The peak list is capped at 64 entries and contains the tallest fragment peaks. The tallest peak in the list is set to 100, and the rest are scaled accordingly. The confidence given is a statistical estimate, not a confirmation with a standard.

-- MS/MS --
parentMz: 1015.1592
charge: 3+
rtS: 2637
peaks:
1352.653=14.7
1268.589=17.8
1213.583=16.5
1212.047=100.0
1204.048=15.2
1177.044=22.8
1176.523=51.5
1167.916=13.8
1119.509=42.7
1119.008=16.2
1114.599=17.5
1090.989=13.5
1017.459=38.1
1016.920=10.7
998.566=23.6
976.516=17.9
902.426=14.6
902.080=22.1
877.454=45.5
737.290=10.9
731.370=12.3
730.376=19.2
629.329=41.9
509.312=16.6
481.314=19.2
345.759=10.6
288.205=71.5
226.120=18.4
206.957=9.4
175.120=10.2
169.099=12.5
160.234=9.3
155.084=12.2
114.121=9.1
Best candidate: LGIGPAIANGFYYDFDSEHVFTPEDLR
Confidence in the match: good, 90%
Alternative assignments: none close
Molecular formula: C141H199N33O43
Calculated mass: 3042.4400 Da
Precursor mass error: +5.2 ppm
Bond coverage: 8 of 26
Organism: Acididesulfobacillus acetoxydans
Precursor neutral mass: 3042.456 Da
Peak annotations:
y1: 175.120
int GPA: 226.120
y2: 288.205
a6: 481.314
b6: 509.312
y5: 629.329
y6: 730.376
y7: 877.454
y8: 976.516
y18^2+: 1119.008
y18^2+ iso1: 1119.509

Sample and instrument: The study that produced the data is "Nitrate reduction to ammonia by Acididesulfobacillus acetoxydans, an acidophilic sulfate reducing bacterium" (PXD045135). Sample origin: Acididesulfobacillus acetoxydans. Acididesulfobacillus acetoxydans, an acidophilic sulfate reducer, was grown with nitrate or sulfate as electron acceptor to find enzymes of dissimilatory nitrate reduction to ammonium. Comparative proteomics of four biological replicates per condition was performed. Proteolysis was carried out with trypsin. MS/MS on Orbitrap Exploris 480, fragmentation by HCD.